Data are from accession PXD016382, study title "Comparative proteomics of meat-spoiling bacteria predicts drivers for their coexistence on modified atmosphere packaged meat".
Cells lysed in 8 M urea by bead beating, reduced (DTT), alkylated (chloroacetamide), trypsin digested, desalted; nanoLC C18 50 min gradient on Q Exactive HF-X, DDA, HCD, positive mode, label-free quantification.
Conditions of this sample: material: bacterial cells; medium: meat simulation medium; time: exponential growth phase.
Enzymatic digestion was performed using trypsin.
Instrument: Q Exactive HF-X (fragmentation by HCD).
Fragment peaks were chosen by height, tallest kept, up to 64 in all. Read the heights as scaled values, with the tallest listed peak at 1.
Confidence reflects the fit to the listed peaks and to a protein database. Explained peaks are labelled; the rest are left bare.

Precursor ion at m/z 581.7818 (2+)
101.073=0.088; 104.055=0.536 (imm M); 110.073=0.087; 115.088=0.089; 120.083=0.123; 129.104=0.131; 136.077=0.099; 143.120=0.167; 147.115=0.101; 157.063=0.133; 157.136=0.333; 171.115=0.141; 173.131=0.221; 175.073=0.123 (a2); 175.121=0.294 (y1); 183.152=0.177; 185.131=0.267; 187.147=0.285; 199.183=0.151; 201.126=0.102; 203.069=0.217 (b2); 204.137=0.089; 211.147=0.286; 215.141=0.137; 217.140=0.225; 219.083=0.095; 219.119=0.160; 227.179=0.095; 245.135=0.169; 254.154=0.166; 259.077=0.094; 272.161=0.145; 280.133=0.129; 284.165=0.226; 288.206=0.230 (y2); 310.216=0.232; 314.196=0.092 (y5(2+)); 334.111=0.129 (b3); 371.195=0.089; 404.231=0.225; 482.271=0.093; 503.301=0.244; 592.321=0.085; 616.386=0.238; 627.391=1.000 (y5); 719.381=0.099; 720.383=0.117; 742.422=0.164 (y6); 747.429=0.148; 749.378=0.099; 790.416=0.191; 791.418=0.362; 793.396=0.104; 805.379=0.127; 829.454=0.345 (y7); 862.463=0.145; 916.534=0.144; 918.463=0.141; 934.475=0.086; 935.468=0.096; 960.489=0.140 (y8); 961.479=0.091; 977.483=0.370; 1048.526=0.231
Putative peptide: SDMSDPEILR (prob. 0.99)
Modified residues: none
Bond coverage: 6 of 9
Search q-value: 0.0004
Measured neutral mass: 1161.549 Da
Stretches of unproven order: S1-D2, P6-I8